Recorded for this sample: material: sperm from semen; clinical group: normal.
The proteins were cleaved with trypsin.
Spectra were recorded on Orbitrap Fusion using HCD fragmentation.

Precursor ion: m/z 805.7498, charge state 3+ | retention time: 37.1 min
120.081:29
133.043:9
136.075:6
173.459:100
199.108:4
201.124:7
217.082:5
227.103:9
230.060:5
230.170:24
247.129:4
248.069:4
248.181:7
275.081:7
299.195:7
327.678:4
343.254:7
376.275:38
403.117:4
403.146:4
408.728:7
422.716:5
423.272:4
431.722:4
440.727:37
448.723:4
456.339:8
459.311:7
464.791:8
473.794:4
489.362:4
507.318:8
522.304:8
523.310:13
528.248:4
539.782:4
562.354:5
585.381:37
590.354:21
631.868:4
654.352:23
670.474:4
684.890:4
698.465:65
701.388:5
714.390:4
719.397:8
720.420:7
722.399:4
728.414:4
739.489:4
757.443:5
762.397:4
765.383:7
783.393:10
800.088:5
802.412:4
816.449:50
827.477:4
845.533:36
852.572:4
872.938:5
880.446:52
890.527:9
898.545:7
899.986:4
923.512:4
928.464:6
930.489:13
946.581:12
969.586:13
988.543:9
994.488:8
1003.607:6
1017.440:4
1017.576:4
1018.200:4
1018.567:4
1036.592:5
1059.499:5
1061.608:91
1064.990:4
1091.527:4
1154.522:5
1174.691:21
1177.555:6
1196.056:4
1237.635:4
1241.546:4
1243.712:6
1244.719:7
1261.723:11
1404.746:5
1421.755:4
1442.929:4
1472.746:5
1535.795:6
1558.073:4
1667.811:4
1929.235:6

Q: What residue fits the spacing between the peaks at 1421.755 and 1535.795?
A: Peak-to-peak difference 114.040; matches asparagine (N), residue mass 114.043.

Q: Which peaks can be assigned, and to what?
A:
y1 +K[TMT6plex]: 376.275
y2 +M[Oxidation]: 523.310
y3 +M: 654.352
y3^2: 327.678
y4 +E: 783.393
y5 +P: 880.446
y5^2: 440.727
y6 +N: 994.488
y7 +C[Carbamidomethyl]: 1154.522
y8 +S: 1241.546
b1 +[TMT6plex]-L: 343.254
b2 +L: 456.339
b3 +E: 585.381
b4 +L: 698.465
b5 +F: 845.533
b6 +T: 946.581
b7 +D: 1061.608
b8 +L: 1174.691
b9 +S: 1261.723
b10 +C[Carbamidomethyl]: 1421.755
b11 +N: 1535.795
y2-CH4SO: 459.311
y3-CH4SO: 590.354
y4-CH4SO: 719.397
y4-H2O: 765.383
y5-CH4SO: 816.449
y5-CH4SO^2: 408.728
y5-H2O^2: 431.722
y6-CH4SO: 930.489
y8-CH4SO: 1177.555
b9-H2O: 1243.712
a4: 670.474
int(PE-CO): 199.108
int(LS): 201.124
int(TD): 217.082
int(PE): 227.103
int(SC[Carbamidomethyl]-H2O): 230.060
int(SC[Carbamidomethyl]): 248.069
int(C[Carbamidomethyl]N): 275.081
imm(F): 120.081
imm(C(cam)): 133.043
tag ion: 230.170
b9-H2O isotope: 1244.719

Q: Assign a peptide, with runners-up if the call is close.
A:
1) [TMT6plex]-LLELFTDLSC[Carbamidomethyl]NPEMM[Oxidation]K[TMT6plex], probability 0.90
2) [TMT6plex]-LLELFTDLSC[Carbamidomethyl]NPEM[Oxidation]MK[TMT6plex], probability 0.10
The site of the modification is ambiguous.

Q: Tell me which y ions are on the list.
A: y1, y2, y3, y4, y5, y6, y7 and y8.

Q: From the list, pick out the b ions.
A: b1, b2, b3, b4, b5, b6, b7, b8, b9, b10 and b11.